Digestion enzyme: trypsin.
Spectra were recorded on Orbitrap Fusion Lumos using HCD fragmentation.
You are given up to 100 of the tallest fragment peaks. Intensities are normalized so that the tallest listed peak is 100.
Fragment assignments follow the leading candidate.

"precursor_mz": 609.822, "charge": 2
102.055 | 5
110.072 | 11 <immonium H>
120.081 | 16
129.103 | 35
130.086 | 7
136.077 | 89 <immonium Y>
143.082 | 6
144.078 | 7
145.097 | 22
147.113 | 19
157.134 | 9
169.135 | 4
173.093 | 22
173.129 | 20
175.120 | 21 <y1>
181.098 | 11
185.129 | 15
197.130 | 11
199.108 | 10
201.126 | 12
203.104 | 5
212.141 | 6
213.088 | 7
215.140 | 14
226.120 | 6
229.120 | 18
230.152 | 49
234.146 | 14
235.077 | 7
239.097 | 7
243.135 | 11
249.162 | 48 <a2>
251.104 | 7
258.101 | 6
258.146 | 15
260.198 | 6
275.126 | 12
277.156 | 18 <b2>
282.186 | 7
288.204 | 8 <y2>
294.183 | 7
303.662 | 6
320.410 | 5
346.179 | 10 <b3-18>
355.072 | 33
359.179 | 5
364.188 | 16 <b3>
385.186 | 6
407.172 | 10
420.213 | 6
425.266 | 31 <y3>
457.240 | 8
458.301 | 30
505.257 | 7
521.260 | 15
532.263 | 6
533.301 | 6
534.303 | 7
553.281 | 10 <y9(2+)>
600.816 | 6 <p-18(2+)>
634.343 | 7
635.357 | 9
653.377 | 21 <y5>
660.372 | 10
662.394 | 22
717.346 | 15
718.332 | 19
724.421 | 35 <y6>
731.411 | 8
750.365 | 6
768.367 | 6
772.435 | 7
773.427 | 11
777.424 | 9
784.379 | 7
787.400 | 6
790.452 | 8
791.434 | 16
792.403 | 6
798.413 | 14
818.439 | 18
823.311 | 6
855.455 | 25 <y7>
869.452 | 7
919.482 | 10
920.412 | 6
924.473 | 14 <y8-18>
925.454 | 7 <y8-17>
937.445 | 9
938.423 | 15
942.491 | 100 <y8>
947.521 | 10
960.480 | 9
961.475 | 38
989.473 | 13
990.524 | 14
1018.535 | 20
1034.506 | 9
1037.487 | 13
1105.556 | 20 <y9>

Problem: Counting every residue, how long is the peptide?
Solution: It has 10 residues.

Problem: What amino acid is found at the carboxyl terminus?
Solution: The residue is arginine (R).

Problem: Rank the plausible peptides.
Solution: {"LYSMALDHIR": "99%"}

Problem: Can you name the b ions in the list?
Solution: b2 and b3.

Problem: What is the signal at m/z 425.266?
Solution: Identity of m/z 425.266: y3 - the last 3 residues (HIR), charge 1+.

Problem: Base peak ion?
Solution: The identity of the m/z 942.491 peak is y8: the last 8 residues (SMALDHIR), charge 1+.

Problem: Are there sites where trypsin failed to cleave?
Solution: Missed cleavages: none.